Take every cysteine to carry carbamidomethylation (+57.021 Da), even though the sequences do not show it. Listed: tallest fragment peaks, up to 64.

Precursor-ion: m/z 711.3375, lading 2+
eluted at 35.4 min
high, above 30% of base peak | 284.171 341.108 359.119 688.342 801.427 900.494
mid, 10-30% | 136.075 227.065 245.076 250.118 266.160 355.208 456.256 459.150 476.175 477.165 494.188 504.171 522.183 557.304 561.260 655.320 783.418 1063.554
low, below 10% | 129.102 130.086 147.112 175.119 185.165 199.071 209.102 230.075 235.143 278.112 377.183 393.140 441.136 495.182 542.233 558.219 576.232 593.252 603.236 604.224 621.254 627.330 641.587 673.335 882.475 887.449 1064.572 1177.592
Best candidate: EDNYVIMTTAHK
Confidence in the match: 99%
Modified residues: none
Theoretical neutral mass: 1420.6657 Da
Backbone bonds with an ion: 10 of 11
Species: Homo sapiens
Measured neutral mass: 1420.660 Da
Order taken from the database: E1-D2
Labelled peaks: 147.11 [y1+ +K], 284.17 [y2+ +H], 355.21 [y3+ +A], 456.26 [y4+ +T], 557.30 [y5+ +T], 688.34 [y6+ +M], 801.43 [y7+ +I], 900.49 [y8+ +V], 1063.55 [y9+ +Y], 1177.59 [y10+ +N], 245.08 [b2+ +ED], 359.12 [b3+ +N], 522.18 [b4+ +Y], 621.25 [b5+ +V], 129.10 [y1-H2O+], 130.09 [y1-NH3+], 266.16 [y2-H2O+], 783.42 [y7-H2O+], 227.07 [b2-H2O+], 341.11 [b3-H2O+], 504.17 [b4-H2O+], 603.24 [b5-H2O+], 604.22 [b5-NH3+], 494.19 [a4+], 593.25 [a5+], 209.10 [internal AH], 230.08 [internal DN], 250.12 [internal NY-CO], 278.11 [internal NY], 377.18 [internal NYV], 393.14 [internal DNY], 136.08 [immonium Y]

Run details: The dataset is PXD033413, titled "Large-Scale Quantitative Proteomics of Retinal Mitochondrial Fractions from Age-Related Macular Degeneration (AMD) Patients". Derived from Homo sapiens. Sample conditions: material: retinal pigment epithelium, organelle-enriched fraction; clinical group: early AMD (Minnesota Grading System stage 2). Peptides were generated by digestion with trypsin. Instrument | Orbitrap Fusion Lumos.